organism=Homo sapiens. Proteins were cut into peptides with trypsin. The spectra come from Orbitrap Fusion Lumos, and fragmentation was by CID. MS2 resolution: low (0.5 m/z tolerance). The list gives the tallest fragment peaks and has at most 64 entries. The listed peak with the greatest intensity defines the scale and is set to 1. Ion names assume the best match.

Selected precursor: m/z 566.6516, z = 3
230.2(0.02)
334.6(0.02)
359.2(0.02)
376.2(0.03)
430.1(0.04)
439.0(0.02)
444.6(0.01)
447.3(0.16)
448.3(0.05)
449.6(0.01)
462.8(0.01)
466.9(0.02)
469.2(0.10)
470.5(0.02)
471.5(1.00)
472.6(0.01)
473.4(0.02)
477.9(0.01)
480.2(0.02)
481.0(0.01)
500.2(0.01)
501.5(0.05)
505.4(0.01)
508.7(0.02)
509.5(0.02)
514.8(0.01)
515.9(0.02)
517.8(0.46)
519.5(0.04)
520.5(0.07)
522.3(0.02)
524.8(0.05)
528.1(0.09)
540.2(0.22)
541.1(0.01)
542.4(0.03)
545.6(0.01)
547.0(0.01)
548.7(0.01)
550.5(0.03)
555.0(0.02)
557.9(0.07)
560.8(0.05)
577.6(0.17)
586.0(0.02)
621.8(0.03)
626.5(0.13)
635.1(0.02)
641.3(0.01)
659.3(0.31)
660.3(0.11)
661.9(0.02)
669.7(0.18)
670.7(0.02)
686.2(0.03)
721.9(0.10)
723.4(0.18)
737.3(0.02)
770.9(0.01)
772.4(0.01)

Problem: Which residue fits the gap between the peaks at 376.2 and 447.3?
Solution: The difference is 71.1, which corresponds to alanine (A), residue mass 71.0.

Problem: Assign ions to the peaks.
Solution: 376.2 is y1, 447.3 is y2, 659.3 is y4, 626.5 is b7++, 550.5 is y6-H3PO4++, 471.5 is b5-H3PO4++, 577.6 is b7-H3PO4++, 448.3 is y2 13C, 660.3 is y4 13C

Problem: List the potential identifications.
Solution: (+229.16)-EAAK(+229.16)T(+79.97)PDAK(+229.16) - 0.98